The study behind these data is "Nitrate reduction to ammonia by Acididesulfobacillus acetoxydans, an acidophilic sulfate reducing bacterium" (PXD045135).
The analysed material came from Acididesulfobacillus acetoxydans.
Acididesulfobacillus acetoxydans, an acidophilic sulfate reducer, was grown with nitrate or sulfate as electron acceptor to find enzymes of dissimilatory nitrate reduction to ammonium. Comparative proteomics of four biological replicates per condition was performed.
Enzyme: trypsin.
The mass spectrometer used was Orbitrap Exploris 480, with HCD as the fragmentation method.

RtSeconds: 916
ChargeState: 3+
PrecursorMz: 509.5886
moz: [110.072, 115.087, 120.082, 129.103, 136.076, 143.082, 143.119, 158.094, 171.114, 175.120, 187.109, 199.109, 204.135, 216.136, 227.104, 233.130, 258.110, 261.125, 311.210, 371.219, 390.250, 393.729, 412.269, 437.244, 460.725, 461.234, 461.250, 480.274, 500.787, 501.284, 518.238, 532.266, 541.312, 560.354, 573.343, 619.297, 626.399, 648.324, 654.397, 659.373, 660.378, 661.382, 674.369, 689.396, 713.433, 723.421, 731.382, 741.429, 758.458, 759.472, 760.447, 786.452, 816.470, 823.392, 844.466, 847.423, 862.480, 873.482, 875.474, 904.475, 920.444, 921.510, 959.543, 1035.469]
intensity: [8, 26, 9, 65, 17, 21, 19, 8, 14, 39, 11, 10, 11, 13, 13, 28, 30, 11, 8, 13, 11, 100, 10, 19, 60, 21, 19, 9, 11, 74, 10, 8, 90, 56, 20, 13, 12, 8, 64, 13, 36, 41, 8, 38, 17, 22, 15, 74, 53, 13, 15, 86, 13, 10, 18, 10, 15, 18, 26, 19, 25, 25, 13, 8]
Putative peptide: SKLYDPGFSHGYR
ID confidence: 0.99
Modifications: none
Elemental formula: C70H99N19O20
Intensity explained: 15%
Cleavages seen: 7 of 12
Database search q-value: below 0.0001
Source protein: Cobalt-precorrin-4 C(11)-methyltransferase (DEACI_2575, A0A8S0WPG7)
Location: 237-249
Observed mass: 1525.744 Da
Peak identities:
- 110.07: imm H
- 120.08: imm F
- 136.08: imm Y
- 158.09: y1-NH3
- 175.12: y1
- 199.11: b2-NH3
- 216.14: b2
- 311.21: b3-H2O
- 460.73: y8^2+
- 518.24: y9^2+
- 532.27: y4
- 619.30: y5
- 823.39: y7
- 920.44: y8
- 1035.47: y9
Apparently also in the isolation window: RLAAELSPEGLSKR, 3+, precursor 509.63. Ions: y3 390.25, b4 412.27, b5 541.31, y5 560.35, b6 654.40, y6 689.40, b7 741.43, y7 786.45, y8 873.48